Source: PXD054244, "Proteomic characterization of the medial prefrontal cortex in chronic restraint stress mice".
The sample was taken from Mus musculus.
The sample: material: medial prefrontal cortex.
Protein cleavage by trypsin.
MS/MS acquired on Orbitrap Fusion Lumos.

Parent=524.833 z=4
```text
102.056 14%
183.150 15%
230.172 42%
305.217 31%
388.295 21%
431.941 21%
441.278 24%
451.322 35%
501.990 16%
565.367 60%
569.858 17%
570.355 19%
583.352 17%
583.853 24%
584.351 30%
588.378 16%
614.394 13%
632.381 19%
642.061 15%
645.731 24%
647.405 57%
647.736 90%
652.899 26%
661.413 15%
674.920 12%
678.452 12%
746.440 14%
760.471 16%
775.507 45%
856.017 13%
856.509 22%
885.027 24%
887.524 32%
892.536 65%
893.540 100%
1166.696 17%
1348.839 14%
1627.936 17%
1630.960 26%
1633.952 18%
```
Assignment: (+304.21)-RVAEK(+304.21)EPINK(+304.21) (near certain)
Mods: a TMTpro tag on the N-terminus, a TMTpro tag on K5 and a TMTpro tag on K10
Molecular formula: C75[13C]21H165N19[15N]6O25
Calculated mass: 2095.2935 Da
Cleavages seen: 5 of 9
Source protein: Active breakpoint cluster region-related protein (Abr, Q5SSL4)
Position in protein: 781-790
Precursor neutral mass: 2095.303 Da
Residues whose order the peaks leave open: R1-E4, K5-E6
Peak labels:
- imm. E, 102.056
- intact tag, 305.217
- b6 3+, 441.278
- y1, 451.322
- y2, 565.367
- b5-NH3 2+, 588.378
- b3-NH3, 614.394
- b6-NH3 2+, 652.899
- b6 2+, 661.413
- y3, 678.452
- b4, 760.471
- y4, 775.507
- y5-NH3, 887.524